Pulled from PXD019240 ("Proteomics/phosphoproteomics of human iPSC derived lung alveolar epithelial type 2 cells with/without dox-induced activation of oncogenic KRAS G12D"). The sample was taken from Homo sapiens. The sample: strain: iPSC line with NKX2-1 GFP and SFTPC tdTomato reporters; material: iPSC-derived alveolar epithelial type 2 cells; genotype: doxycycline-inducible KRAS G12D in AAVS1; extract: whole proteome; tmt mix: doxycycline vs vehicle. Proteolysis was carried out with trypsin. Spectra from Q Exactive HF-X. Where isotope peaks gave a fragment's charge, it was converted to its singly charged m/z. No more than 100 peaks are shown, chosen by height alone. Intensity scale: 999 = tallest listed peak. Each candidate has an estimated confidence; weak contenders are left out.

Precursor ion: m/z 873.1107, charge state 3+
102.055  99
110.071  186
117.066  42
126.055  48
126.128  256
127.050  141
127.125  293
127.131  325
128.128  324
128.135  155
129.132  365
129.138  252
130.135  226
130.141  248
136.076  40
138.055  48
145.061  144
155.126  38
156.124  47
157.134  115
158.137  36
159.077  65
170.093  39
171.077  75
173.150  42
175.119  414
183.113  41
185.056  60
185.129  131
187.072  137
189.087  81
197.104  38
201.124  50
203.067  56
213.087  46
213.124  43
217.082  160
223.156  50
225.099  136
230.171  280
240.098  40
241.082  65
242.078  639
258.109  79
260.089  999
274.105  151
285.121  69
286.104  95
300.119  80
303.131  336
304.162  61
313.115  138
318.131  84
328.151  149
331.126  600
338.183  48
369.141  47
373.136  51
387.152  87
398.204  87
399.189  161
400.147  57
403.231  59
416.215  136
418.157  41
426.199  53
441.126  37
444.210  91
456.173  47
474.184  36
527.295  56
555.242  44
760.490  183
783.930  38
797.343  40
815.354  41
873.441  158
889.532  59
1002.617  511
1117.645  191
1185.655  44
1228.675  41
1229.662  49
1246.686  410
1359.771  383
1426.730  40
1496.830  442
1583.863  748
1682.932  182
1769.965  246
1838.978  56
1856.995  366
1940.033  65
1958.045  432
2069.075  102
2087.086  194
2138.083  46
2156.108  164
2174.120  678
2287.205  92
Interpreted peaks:
  102.055 E immonium
  110.071 H immonium
  117.066 a2+
  126.128 reporter ion
  127.125 reporter ion
  127.131 reporter ion
  128.128 reporter ion
  128.135 reporter ion
  129.132 reporter ion
  129.138 reporter ion
  130.135 reporter ion
  130.141 reporter ion
  145.061 b2+
  157.134 internal AL-CO
  158.137 internal AL-CO isotope
  159.077 internal DA-CO
  171.077 internal TS-H2O
  175.119 y1+
  183.113 internal LS-H2O
  185.056 internal SD-H2O
  185.129 internal AL
  187.072 internal DA
  189.087 internal TS
  197.104 internal SH-CO
  201.124 internal LS
  203.067 internal SD
  217.082 internal SE
  225.099 internal SH
  230.171 intact tag
  242.078 b3-H2O+
  260.089 b3+
  274.105 internal SDA
  300.119 internal SET-H2O
  303.131 a4+
  304.162 y2+
  313.115 b4-H2O+
  318.131 internal SET
  331.126 b4+
  338.183 internal SHI
  403.231 y3+
  416.215 a5+
  426.199 b5-H2O+
  444.210 b5+
  760.490 y4+
  783.930 y11-NH3++
  889.532 y5+
  1002.617 y6+
  1117.645 y7+
  1228.675 y8-H2O+
  1229.662 y8-NH3+
  1246.686 y8+
  1359.771 y9+
  1496.830 y10+
  1583.863 y11+
  1682.932 y12+
  1769.965 y13+
  1838.978 y14-H2O+
  1856.995 y14+
  1940.033 y15-H2O+
  1958.045 y15+
  2069.075 y16-H2O+
  2087.086 y16+
  2156.108 y17-H2O+
  2174.120 y17+
  2287.205 y18+
Sequence: GSDALSETSSVSHIEDLEK[TMT6plex]VER
P(correct): 0.99
Intensity explained: 86% | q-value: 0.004 | Source protein: Pyridoxal-dependent decarboxylase domain-containing protein 1 (PDXDC1, Q6P996) | Protein positions: 713-734 | Species: Homo sapiens | Precursor neutral mass: 2616.310 Da